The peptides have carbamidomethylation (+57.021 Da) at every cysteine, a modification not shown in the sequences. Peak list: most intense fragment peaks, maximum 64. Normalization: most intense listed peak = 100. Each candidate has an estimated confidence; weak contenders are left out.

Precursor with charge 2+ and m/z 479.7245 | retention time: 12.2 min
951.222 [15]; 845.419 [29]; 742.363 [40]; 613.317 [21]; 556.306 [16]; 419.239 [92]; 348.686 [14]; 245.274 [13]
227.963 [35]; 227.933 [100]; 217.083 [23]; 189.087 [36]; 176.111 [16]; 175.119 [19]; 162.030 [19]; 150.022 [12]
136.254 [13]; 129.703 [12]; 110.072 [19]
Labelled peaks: 175.119 (y(1)), 419.239 (y(3)), 556.306 (y(4)), 613.317 (y(5)), 742.363 (y(6)), 217.083 (b(2)), 189.087 (a(2)), 110.072 (immonium H)
Best hit: SEEGHPFR
Reliability: confident
Also possible: -
Elemental formula: C41H59N13O14
Calculated monoisotopic mass: 957.4304 Da
Intensity explained: 49%
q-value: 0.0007
Neutral mass: 957.434 Da
Residues whose order the peaks leave open: S1-E2, P6-F7

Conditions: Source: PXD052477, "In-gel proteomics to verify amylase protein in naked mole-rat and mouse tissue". Organisms in this study: Mus musculus and Heterocephalus glaber. Cleavage enzyme: trypsin. Acquired on Orbitrap Exploris 480 with HCD.